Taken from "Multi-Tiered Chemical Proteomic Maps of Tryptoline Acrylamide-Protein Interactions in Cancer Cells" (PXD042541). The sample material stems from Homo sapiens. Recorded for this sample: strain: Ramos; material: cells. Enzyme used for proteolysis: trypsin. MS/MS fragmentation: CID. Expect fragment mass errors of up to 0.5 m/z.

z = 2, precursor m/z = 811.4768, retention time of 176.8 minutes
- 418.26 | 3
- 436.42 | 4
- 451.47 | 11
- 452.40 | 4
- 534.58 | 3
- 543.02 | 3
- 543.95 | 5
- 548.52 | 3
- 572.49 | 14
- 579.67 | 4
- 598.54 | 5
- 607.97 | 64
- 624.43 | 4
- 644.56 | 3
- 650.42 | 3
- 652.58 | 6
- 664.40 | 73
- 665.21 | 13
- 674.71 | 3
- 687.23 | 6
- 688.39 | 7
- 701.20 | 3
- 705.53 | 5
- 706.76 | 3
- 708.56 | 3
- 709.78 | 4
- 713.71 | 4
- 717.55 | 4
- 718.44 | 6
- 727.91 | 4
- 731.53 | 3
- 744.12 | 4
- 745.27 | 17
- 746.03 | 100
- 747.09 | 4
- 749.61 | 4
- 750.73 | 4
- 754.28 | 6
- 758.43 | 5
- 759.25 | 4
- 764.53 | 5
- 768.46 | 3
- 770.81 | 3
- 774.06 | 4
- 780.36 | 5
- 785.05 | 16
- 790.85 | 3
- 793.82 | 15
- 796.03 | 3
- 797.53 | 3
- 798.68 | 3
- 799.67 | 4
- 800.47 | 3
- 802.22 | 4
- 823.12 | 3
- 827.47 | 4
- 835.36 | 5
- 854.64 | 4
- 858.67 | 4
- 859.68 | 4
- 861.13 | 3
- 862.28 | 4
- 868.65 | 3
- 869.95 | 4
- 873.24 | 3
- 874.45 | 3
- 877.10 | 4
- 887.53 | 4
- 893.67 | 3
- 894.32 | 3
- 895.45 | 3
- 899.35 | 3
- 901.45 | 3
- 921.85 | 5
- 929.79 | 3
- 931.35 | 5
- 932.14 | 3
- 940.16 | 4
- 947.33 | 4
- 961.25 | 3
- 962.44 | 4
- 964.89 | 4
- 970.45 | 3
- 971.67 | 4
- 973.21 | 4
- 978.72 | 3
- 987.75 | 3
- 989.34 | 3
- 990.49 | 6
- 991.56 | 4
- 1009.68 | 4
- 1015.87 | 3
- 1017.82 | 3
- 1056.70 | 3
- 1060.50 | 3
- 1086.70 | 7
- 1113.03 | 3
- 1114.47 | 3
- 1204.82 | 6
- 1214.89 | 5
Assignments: {"y7+": 764.53, "y9+ +TI": 978.72, "y11+ +PE": 1204.82, "b3+ +[TMTpro]-LPE": 644.56, "b4+ +T": 745.27, "b5+ +I": 858.67, "b7+ +DL": 1086.70, "b9+ +GA": 1214.89, "a4+": 717.55}
Hits:
  [TMTpro]-LPETIDLGALYL (0.99)
PTMs: a TMTpro tag on the N-terminus
Theoretical neutral mass: 1620.9299 Da
Precursor error: +5.6 ppm
Bond coverage: 6 of 11
Protein's organism: Homo sapiens
Peptide ends: one end was not made by the enzyme
Stretches of unproven order: P2-E3, D6-L7, G8-A9, L10-L12